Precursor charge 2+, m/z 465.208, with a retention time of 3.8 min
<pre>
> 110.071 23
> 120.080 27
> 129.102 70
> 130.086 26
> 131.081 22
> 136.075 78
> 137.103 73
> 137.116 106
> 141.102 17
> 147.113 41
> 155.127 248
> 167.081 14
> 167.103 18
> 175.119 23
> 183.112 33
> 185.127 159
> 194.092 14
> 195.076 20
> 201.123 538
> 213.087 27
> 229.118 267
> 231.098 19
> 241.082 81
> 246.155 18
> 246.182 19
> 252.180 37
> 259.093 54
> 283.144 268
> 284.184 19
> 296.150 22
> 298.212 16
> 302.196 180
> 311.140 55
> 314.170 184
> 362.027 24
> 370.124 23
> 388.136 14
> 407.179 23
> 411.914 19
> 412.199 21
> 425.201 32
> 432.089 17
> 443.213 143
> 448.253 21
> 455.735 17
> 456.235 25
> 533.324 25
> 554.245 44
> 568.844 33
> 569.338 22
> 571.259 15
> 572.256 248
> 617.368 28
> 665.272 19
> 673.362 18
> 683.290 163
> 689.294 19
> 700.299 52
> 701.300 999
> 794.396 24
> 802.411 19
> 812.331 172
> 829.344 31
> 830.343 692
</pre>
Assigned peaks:
ion	m/z
y1	185.127
y2	314.170
y3	443.213
y4	572.256
y5	701.300
b2	229.118
y3-H2O	425.201
y4-H2O	554.245
y5-H2O	683.290
a2	201.123
internal EE-CO	231.098
internal EE-H2O	241.082
internal EE	259.093
internal EEE-H2O	370.124
internal EEE	388.136
Potential peptides:
  EVEEEER[+10.0083] (80%)
  VEEEEER[+10.0083] (20%)

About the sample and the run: Species sampled: Homo sapiens. The study asks how the stress granule nucleator G3BP1 partitions mRNAs and proteins under arsenite-induced oxidative stress in prostate cancer PC-3 cells. For proteomics, APEX proximity labelling compared heavy SILAC cells expressing APEX-G3BP1 with light SILAC cells expressing empty APEX vector, with or without arsenite. Biotinylated proteins were pulled down with streptavidin and the light and heavy samples were mixed per run. Sample conditions: strain: PC-3; material: cells; extract: streptavidin pull-down of APEX-biotinylated proteins; silac mix: light empty-vector APEX control and heavy APEX-G3BP1. The enzyme used for digestion was trypsin. Peptides were fragmented with HCD and the spectra were recorded on Orbitrap Fusion Lumos.